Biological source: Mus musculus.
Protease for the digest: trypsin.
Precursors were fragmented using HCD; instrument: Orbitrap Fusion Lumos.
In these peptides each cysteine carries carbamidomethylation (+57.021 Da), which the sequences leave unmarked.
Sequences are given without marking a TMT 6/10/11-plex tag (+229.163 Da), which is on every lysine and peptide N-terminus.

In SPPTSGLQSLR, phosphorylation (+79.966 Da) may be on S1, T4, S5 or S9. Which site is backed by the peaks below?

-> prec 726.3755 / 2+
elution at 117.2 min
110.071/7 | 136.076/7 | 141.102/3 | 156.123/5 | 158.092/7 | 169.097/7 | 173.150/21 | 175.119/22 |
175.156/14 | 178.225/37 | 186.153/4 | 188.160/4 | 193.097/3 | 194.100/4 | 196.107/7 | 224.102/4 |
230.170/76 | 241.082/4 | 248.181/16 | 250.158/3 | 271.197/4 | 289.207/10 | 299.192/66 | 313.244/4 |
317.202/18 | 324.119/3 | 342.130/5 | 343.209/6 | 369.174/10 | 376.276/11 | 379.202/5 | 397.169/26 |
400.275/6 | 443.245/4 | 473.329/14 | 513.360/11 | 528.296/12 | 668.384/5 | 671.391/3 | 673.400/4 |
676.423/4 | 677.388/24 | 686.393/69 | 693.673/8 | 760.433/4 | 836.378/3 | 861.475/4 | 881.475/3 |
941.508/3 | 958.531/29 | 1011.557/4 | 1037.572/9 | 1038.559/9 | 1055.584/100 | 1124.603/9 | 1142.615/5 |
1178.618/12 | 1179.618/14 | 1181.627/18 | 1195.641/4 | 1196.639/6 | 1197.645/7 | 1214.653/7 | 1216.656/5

Fits S1, not T4: b1 at 397.169, y9 at 958.531 and y10 at 1055.584. Evidence: b1 at 397.169, y9 at 958.531 and y10 at 1055.584. Fits S1. Does not fit S5. Supporting ion data: b1 at 397.169, y9 at 958.531 and y10 at 1055.584. Fit: S1, not S9. Site assignment: S1 (S[Phospho]PPTSGLQSLR).

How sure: very strong
What each peak is:
* 175.119 = y1
* 673.400 = y6
* 760.433 = y7
* 861.475 = y8
* 958.531 = y9
* 1055.584 = y10
* 528.296 = y10++
* 397.169 = b1
* 836.378 = b6
* 158.092 = y1-NH3
* 941.508 = y9-NH3
* 1037.572 = y10-H2O
* 1038.559 = y10-NH3
* 369.174 = a1
* 677.388 = p-H3PO4++
* 230.170 = tag ion